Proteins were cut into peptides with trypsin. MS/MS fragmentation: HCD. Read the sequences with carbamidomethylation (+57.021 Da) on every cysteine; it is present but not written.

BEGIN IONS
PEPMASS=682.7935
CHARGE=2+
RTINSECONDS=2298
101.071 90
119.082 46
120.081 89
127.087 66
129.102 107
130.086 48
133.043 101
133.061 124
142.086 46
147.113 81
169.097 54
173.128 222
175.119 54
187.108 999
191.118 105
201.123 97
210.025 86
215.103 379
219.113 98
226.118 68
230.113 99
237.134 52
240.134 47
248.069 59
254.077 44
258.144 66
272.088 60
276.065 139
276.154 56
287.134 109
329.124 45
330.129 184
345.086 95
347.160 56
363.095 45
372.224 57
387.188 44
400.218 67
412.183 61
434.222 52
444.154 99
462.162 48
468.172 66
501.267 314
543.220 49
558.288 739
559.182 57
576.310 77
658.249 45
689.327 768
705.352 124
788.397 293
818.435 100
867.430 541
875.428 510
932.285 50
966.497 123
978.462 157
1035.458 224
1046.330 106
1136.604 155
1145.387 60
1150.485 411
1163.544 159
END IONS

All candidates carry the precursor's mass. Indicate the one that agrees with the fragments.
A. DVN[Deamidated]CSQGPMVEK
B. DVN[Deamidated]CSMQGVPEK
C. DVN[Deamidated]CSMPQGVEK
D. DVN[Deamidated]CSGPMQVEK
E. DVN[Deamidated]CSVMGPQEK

It's E: DVN[Deamidated]CSVMGPQEK. b and y ions matched in the spectrum: 8 for A, 8 for B, 8 for C, 8 for D and 11 for E.

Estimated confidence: 0.99
Fragment matches:
ion	m/z
y_1+	147.113
y_2+	276.154
y_4+	501.267
y_5+	558.288
y_6+	689.327
y_7+	788.397
y_8+	875.428
y_9+	1035.458
y_10+	1150.485
b_2+	215.103
b_3+	330.129
y_1-H2O+	129.102
y_1-NH3+	130.086
y_2-H2O+	258.144
y_3-NH3+	387.188
b_5-H2O+	559.182
b_6-H2O+	658.249
a_2+	187.108
internal PQ	226.118
internal CS	248.069
internal N[Deamidated]C	276.065
internal N[Deamidated]CS-H2O	345.086
internal N[Deamidated]CS	363.095
internal GPQE	412.183
internal VN[Deamidated]CS	462.162
immonium Q	101.071
immonium C(cam)	133.043